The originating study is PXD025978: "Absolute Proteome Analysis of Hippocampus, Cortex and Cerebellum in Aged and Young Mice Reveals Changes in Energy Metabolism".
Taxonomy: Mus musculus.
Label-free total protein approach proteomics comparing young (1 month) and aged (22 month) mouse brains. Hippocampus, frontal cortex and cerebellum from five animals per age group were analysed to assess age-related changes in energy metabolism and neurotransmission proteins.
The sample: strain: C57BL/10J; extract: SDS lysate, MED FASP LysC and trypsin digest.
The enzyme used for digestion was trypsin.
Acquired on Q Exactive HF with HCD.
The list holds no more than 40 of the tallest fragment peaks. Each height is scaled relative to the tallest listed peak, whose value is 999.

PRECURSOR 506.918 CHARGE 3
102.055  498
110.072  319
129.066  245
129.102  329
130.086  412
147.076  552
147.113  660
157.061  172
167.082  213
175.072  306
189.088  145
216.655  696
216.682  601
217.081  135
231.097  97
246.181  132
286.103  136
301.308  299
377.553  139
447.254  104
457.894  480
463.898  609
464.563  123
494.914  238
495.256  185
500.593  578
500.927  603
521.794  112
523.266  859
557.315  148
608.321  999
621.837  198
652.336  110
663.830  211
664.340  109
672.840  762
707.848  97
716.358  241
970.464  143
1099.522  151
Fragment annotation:
imm(E): 102.055
y1-H2O: 129.102
y1-NH3: 130.086
a2: 147.076
y1: 147.113
b2-H2O: 157.061
b2: 175.072
int. SE-CO: 189.088
int. SE: 217.081
y2: 246.181
b3-H2O: 286.103
y4: 447.254
y9 2+: 523.266
y11 2+: 608.321
y12-H2O 2+: 663.830
y12 2+: 672.840
y13-NH3 2+: 707.848
y13 2+: 716.358
Suggested sequence: SSEGIPRSEESNVK
Posterior probability: 99%
Mods: none | Monoisotopic mass: 1517.7322 Da | Source protein: Breast carcinoma-amplified sequence 1 homolog (Bcas1, Q80YN3) | Order not shown by the fragments: G4-I5, P6-E10, S11-N12